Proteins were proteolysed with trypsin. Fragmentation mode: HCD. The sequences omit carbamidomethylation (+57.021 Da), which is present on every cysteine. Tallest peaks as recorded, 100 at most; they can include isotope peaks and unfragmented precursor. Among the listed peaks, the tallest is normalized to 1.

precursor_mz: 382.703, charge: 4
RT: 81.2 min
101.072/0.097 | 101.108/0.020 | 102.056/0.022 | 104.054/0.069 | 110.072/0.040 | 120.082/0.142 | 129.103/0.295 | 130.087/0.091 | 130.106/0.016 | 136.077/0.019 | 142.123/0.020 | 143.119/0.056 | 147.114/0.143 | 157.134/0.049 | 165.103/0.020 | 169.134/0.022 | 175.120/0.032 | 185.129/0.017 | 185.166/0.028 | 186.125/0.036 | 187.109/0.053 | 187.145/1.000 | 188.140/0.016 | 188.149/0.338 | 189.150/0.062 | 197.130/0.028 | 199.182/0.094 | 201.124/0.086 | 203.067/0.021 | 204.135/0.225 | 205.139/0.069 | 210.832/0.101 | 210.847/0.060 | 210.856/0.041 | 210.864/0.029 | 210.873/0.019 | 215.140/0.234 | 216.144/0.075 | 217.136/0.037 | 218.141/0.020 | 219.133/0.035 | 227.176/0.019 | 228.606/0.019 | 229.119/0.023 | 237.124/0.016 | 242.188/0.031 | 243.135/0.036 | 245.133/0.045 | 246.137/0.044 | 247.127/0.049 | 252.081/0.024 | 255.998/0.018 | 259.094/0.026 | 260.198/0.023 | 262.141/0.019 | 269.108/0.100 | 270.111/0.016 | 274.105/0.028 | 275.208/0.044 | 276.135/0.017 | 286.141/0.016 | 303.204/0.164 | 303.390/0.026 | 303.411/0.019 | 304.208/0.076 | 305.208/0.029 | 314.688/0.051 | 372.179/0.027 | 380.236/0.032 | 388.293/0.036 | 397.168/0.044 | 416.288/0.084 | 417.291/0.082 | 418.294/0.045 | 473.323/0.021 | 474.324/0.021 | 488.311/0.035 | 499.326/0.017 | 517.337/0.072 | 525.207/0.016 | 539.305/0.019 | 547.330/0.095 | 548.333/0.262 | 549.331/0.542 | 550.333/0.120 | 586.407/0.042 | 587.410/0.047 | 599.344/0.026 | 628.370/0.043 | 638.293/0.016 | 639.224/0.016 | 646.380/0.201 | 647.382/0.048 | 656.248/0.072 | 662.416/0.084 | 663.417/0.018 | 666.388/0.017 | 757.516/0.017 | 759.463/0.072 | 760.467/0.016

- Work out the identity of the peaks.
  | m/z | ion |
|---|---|
| 101.072 | Imm-Q |
| 101.108 | Imm-K |
| 102.056 | Imm-E |
| 104.054 | Imm-M |
| 110.072 | Imm-H |
| 129.103 | y1-H2O |
| 130.087 | y1-NH3 |
| 130.106 | y1-H2O+i |
| 147.114 | y1 |
| 269.108 | b2 |
| 270.111 | b2+i |
| 275.208 | y2 |
| 314.688 | y5-H2O(2+) |
| 380.236 | y6(2+) |
| 388.293 | y3 |
| 397.168 | b3 |
| 499.326 | y4-H2O |
| 517.337 | y4 |
| 628.370 | y5-H2O |
| 639.224 | b6-NH3 |
| 646.380 | y5 |
| 647.382 | y5+i |
| 656.248 | b6 |
| 759.463 | y6 |
| 760.467 | y6+i |

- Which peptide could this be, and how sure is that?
  MHQSGDLIEELKK (prob. 0.99)

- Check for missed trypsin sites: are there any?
  1 altogether: after K12.

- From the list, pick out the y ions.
  y1, y2, y3, y4, y5 and y6.

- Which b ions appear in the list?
  b2, b3 and b6.

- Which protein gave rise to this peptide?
  Glutaredoxin-related protein 5, mitochondrial (Grx5, Q8SXQ5), residues 126 to 138.